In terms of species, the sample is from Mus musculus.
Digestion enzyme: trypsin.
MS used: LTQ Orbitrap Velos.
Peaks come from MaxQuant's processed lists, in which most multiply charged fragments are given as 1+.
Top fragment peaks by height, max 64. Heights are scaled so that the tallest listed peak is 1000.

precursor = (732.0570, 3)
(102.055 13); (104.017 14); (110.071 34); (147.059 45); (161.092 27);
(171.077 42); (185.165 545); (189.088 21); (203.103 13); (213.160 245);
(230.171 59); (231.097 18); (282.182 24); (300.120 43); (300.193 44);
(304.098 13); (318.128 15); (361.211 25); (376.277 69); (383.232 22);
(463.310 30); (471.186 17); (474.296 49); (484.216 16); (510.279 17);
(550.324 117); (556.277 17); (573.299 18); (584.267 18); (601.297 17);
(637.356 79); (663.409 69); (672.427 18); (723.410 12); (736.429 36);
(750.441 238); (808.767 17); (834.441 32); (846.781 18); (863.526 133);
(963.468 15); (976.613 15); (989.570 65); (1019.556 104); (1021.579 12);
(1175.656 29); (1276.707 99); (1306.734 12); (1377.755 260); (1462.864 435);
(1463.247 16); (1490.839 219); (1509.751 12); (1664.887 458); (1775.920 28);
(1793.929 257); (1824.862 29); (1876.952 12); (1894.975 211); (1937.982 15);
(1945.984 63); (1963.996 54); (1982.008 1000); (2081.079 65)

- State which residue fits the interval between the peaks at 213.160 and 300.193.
  The distance between the peaks is 87.033, which fits the residue mass of serine (S), 87.032.

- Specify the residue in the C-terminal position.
  Lysine [K].

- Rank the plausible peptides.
  LVSTEC[+71.0371]LTTRPWVC[+71.0371]SK[+229.1629]
Estimated probability: 0.99
Other possibilities: none close

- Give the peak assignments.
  {"y14": 1982.01, "a2": 185.17, "y11": 1664.89, "y9": 1377.76, "y12": 1793.93, "b2": 213.16, "y10": 1490.84, "y13": 1894.98, "y6": 1019.56, "y8": 1276.71, "y3": 637.36, "y1": 376.28, "y15": 2081.08, "intact tag": 230.17, "y14-H2O": 1964.00, "b3": 300.19, "STE-H2O internal": 300.12, "ST-H2O internal": 171.08, "y4": 736.43, "y2": 463.31, "y7": 1175.66, "y12-H2O": 1775.92, "ST-CO internal": 161.09, "b3-H2O": 282.18, "b4-H2O": 383.23, "ST internal": 189.09, "TE internal": 231.10, "y6++": 510.28, "STE internal": 318.13, "TT internal": 203.10, "immonium E": 102.06, "EC[+71.0371] internal": 304.10, "y13-H2O": 1876.95}

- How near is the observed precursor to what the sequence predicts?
  m/z calculated: 732.0569. Resulting error: +0.1 ppm.